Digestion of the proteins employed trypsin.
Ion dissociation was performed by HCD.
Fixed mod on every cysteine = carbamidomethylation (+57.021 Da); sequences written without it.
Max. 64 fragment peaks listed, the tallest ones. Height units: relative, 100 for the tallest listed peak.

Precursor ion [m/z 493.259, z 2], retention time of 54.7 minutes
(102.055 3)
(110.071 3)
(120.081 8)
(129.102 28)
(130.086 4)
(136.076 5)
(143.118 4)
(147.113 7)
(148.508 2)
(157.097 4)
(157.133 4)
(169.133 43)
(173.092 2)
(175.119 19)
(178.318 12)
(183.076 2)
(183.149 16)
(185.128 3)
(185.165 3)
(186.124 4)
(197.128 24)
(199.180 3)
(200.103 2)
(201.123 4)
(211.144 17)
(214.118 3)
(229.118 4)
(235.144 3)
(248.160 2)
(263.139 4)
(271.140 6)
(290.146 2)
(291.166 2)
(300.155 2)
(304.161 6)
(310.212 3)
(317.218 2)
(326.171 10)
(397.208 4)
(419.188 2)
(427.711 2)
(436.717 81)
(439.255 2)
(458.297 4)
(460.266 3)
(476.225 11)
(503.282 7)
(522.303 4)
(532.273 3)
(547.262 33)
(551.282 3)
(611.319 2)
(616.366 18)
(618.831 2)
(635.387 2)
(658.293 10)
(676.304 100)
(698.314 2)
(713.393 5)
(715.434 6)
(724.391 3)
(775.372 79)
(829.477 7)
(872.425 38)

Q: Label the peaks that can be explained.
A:
  175.119 y1 +R
  290.146 y2 +D
  476.225 y3 +W
  547.262 y4 +A
  676.304 y5 +E
  775.372 y6 +V
  872.425 y7 +P
  436.717 y7++
  211.144 b2 +LP
  310.212 b3 +V
  439.255 b4 +E
  658.293 y5-H2O
  427.711 y7-H2O++
  183.149 a2
  169.133 PV-CO internal
  197.128 PV internal
  201.123 VE-CO internal
  229.118 VE internal
  300.155 VEA internal
  326.171 PVE internal
  397.208 PVEA internal
  698.314 PVEAWD internal
  102.055 imm E

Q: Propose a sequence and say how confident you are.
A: LPVEAWDR, 99%

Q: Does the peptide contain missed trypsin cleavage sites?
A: No site was missed.